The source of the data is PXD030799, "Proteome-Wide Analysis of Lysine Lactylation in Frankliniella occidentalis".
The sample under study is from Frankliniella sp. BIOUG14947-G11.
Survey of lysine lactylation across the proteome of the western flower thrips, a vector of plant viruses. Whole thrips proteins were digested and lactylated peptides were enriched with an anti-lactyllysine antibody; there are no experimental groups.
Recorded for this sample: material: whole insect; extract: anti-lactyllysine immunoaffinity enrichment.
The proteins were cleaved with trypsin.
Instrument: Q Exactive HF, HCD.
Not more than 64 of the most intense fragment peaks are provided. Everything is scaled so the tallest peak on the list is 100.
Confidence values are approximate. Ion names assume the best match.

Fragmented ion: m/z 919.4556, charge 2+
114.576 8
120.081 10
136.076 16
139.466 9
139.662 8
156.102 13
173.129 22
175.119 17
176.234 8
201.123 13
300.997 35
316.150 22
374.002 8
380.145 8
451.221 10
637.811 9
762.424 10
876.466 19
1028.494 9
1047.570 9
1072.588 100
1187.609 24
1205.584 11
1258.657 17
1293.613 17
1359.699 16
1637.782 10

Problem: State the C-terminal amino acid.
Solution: R (arginine).

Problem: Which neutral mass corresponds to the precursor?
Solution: In daltons, 1836.897, from (m/z − 1.00728) × 2.

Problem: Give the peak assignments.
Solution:
y1+ +R: 175.119
y7+: 762.424
y8+ +N: 876.466
y10+ +PV: 1072.588
y11+ +D: 1187.609
y12+ +A: 1258.657
y13+ +T: 1359.699
y15+ +DY: 1637.782
b2+ +TV: 201.123
b3+ +D: 316.150
a2+: 173.129
internal DYT: 380.145
imm F: 120.081
imm Y: 136.076

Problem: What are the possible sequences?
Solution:
#1 TVDYTADPVNGFNAVVR, probability 99%

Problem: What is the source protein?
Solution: Cuticle protein (KUF71_015210, A0AAE1HSX0, Frankliniella fusca), residues 118 to 134 (shared; other genes: 3).

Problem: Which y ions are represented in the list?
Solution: y1, y7, y8, y10, y11, y12, y13 and y15.

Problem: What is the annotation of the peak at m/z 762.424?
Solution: The m/z 762.424 peak is y7+, meaning the last 7 residues (GFNAVVR), charge 1+.

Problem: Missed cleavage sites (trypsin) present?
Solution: Zero missed sites.